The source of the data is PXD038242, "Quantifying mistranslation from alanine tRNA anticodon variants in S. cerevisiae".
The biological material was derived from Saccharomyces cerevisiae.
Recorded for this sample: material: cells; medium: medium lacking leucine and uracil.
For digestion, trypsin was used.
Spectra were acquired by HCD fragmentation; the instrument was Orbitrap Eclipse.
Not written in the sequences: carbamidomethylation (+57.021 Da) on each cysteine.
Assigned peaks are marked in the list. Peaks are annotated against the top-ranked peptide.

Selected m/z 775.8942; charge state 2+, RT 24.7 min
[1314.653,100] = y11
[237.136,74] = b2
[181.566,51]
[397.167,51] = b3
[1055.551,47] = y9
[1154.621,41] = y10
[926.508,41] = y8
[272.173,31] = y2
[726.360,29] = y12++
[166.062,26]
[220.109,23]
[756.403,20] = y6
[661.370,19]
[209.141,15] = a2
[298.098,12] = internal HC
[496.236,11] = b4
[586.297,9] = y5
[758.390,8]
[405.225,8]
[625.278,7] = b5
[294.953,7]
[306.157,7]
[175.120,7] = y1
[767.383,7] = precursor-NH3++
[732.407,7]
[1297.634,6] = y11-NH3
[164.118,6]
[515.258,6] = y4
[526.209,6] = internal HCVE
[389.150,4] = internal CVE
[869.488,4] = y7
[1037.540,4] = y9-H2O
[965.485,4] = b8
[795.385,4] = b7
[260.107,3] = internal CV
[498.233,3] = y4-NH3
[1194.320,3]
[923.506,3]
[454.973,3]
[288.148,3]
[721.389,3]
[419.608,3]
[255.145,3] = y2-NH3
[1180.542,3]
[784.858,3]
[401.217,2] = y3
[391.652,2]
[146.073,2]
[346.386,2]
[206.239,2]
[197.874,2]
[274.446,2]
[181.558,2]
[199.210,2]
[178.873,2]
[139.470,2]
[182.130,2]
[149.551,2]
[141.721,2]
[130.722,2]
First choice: VHCVEGIK[Acetyl]ANEPR
Assignment confidence: confident
PTMs: acetylation on K8
Molecular formula: C65H107N21O21S
Matched intensity: 72%
Protein match: Fumarate hydratase, mitochondrial (FUM1, P08417)
Location: 410-422
Species: Saccharomyces cerevisiae